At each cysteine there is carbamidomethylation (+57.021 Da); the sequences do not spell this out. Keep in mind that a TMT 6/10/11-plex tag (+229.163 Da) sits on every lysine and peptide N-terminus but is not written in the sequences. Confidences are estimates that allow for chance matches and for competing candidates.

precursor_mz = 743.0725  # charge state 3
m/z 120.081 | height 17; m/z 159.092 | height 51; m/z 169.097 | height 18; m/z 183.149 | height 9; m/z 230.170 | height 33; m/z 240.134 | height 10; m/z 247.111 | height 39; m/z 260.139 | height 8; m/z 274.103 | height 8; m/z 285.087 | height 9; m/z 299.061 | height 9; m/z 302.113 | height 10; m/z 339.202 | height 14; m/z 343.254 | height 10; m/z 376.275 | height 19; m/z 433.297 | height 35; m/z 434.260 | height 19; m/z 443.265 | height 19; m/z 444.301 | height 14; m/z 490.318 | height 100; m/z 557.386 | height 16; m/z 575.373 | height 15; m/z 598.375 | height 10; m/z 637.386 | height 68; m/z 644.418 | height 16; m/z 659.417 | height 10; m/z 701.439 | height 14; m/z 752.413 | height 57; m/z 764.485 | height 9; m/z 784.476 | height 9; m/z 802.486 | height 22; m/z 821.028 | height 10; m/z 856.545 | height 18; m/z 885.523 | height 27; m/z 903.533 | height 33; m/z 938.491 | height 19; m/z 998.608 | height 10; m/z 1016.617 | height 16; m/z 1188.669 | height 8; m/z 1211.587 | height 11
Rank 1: LTLSGTTLN(deam)GTWDFGGK (fairly confident)
Modifications: deamidation on N9 | Chemical formula: C95[13C]8H161N21[15N]2O31 | Calculated monoisotopic mass: 2226.1938 Da | Matched intensity: 74% | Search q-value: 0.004 | Observed mass: 2226.196 Da | Order not fixed by the main ion series: N9-G10
Assigned peaks: 490.318 = y3 | 637.386 = y4 | 752.413 = y5 | 159.092 = imm. W | 433.297 = y2 | 230.170 = whole tag | 903.533 = b7 | 885.523 = b7-H2O | 802.486 = b6 | 376.275 = y1 | 938.491 = y6 | 120.081 = imm. F | 1016.617 = b8 | 557.386 = b3 | 644.418 = b4 | 701.439 = b5 | 444.301 = b2 | 1211.587 = y9 | 302.113 = int. WD | 343.254 = b1 | 998.608 = b8-H2O | 784.476 = b6-H2O | 1188.669 = b10 | 274.103 = int. N(deam)GT

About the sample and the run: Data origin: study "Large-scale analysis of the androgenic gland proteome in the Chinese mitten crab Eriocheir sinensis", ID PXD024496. Taxonomy: Eriocheir sinensis. Recorded for this sample: material: androgenic gland. Enzyme used for proteolysis: trypsin. Instrument: Q Exactive HF, HCD.